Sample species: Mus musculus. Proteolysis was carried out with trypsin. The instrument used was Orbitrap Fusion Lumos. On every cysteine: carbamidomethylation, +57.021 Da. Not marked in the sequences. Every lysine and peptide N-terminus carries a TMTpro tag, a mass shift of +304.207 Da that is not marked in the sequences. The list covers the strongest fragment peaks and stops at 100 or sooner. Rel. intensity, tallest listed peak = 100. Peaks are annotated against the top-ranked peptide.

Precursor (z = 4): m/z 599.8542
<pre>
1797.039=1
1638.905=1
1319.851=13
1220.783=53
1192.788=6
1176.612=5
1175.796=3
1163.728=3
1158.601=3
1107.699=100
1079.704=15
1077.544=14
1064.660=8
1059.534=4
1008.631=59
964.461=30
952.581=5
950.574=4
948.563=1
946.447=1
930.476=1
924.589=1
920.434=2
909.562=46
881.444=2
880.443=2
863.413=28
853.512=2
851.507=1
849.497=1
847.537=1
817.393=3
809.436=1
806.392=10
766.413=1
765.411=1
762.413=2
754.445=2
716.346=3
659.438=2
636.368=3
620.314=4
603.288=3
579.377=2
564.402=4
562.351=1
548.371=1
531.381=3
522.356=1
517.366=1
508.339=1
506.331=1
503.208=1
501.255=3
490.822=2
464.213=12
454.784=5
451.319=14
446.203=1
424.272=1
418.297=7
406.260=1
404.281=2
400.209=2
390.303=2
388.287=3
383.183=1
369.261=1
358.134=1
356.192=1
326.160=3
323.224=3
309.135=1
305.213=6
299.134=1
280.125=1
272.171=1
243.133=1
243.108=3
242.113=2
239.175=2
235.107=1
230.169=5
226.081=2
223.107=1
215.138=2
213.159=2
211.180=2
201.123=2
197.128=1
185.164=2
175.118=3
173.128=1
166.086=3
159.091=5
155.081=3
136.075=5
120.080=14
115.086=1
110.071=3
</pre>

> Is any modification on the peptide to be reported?
No, there is none to report.

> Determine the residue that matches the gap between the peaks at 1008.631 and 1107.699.
Taking the difference yields 99.068, in agreement with valine (V), residue mass 99.068.

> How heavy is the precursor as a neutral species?
Neutral mass: 2395.388 Da; formula: (m/z − 1.00728) × 4.

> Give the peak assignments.
imm F 120.08, internal-PG 155.08, imm W 159.09, y1 166.09, internal-VI-CO 185.16, internal-LT-H2O 197.13, internal-VI 213.16, internal-LT 215.14, y2 223.11, internal-PGS 242.11, internal-PGSG 299.13, cleaved tag 305.21, b1^2+ 369.26, internal-GWR 400.21, y5-H2O 446.20, y5 464.21, internal-TGWR 501.26, y6-NH3 603.29, y6 620.31, y7 806.39, y8 863.41, b3 909.56, y9-H2O 946.45, y9 964.46, b4 1008.63, y10-H2O 1059.53, y10 1077.54, a5 1079.70, b5 1107.70, y11-H2O 1158.60, y11 1176.61, a6 1192.79, b6 1220.78, b7 1319.85

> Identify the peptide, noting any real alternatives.
KGDVVIVLTGWRPGSGF
Confidence: firm
Competing matches: none in contention

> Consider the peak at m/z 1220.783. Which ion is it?
That peak, m/z 1220.783, is b6: the first 6 residues (KGDVVI), charge 1+.

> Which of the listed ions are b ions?
b1, b3, b4, b5, b6 and b7.

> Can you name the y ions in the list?
y1, y2, y5, y6, y7, y8, y9, y10 and y11.